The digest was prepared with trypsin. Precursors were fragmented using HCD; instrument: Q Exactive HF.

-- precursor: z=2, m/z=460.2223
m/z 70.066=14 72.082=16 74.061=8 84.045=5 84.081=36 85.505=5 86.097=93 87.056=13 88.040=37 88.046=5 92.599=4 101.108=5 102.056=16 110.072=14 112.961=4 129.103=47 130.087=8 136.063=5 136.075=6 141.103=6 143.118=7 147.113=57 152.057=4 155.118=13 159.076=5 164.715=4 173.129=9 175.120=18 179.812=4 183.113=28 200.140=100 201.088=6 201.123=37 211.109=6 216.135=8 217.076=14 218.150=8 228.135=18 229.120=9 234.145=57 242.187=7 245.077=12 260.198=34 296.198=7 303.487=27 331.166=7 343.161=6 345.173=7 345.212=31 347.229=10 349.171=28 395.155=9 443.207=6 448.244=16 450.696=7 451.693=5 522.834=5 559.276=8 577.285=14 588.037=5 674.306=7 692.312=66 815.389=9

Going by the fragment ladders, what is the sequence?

The precursor is at m/z 460.2223, its charge is 2+, and its neutral mass is 918.430 Da.

We read the y series from the C-terminus, starting from water plus a proton (19.018):
y1 147.113: +128.095 = K
y2 234.145: +87.032 = S
y3 349.171: +115.026 = D
y4 448.244: +99.073 = V
y5 577.285: +129.041 = E
y6 692.312: +115.027 = D
Interval from the last y ion to the full peptide (MH+): 227.13 = tentatively A + R, or L/I + N, or Q + V, order unknown

b ladder as read from the N-terminus, with a proton (1.007) as the base:
b2 228.135: +227.128 = tentatively A + R, or L/I + N, or Q + V, order unknown
b3 343.161: +115.026 = D

The steps fix <gap 227.128>DEVDSK, where a mass stands for residues that they leave open.

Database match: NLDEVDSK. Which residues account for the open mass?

227.128 = NL (calculated 227.127)
Its calculated mass is 918.429 Da, and the precursor gives 918.430.

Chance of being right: 99%
Peak assignments:
y1	147.11
y2	234.15
y3	349.17
y4	448.24
y5	577.29
y6	692.31
b2	228.14
b3	343.16
y1-H2O	129.10
y1-NH3	130.09
y2-H2O	216.14
y3-H2O	331.17
y5-H2O	559.28
y6-H2O	674.31
b2-NH3	211.11
a1	87.06
a2	200.14
internal LD-CO	201.12
internal LD	229.12
internal DE	245.08
immonium V	72.08
immonium E-H2O	84.05
immonium K-NH3	84.08
immonium L/I	86.10
immonium D	88.04
immonium K	101.11
immonium E	102.06